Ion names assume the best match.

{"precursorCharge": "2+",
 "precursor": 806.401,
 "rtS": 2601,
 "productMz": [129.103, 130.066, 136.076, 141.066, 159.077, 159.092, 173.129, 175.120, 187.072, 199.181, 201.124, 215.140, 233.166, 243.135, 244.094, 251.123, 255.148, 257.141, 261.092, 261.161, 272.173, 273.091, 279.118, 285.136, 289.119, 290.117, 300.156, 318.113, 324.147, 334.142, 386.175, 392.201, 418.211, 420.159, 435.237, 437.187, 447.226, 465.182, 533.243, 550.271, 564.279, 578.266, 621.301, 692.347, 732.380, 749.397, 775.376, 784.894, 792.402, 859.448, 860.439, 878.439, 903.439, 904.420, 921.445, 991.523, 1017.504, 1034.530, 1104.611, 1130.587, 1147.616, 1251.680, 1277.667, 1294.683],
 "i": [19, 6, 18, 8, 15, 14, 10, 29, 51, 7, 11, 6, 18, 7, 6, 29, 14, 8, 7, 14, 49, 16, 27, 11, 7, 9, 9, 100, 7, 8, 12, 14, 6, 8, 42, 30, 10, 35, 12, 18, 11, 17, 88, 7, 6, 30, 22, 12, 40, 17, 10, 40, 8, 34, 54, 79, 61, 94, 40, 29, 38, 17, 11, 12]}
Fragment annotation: {"b3": 318.113, "y8": 1034.530, "y5": 621.301, "y8-NH3": 1017.504, "y7": 921.445, "b2": 187.072, "y2": 272.173, "y3": 435.237, "y6": 792.402, "y9": 1147.616, "b4": 465.182, "y7-NH3": 904.420, "a4": 437.187, "y1": 175.120, "y9-NH3": 1130.587, "internal-MF-CO": 251.123, "internal-MF": 279.118, "y6-NH3": 775.376, "immonium Y": 136.076, "internal-FI-CO": 233.166, "a5": 550.271, "b5": 578.266, "a2": 159.077, "y2-NH3": 255.148, "internal-FI": 261.161, "internal-MFI": 392.201, "y10": 1294.683, "y10-NH3": 1277.667, "y4": 564.279, "a3": 290.117, "y7-H2O": 903.439, "internal-LE": 243.135, "internal-EM": 261.092, "internal-LE-CO": 215.140, "y3-NH3": 418.211}
Assignment: GEMFILEK(+43.01)GEYPR - high
PTMs: carbamylation on K8 | Monoisotopic mass: 1610.7763 Da | Share of listed intensity explained: 70% | Bonds covered: 11 of 12 | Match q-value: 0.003 | Protein match: Beta-crystallin B1 (CRYBB1, P53674) | Taxon: Homo sapiens | Measured neutral mass: 1610.787 Da | Order not fixed by the main ion series: G1-E2

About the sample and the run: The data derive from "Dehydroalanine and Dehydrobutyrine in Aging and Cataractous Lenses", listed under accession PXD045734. Sample organism: Homo sapiens. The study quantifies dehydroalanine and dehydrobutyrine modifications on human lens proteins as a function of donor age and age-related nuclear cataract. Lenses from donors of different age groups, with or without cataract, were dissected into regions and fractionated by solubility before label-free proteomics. Lens regions homogenized and split into water-soluble, urea-soluble and urea-insoluble fractions; reduced, alkylated, trypsin-digested, STAGE-tip cleaned; nanoLC C18 90-min gradient, Q Exactive Plus, data-dependent HCD MS/MS. Recorded for this sample: material: lens fiber cells; extract: urea-insoluble fraction; lens region: outer nucleus. Peptides were generated by digestion with trypsin. How were the ions fragmented? By HCD.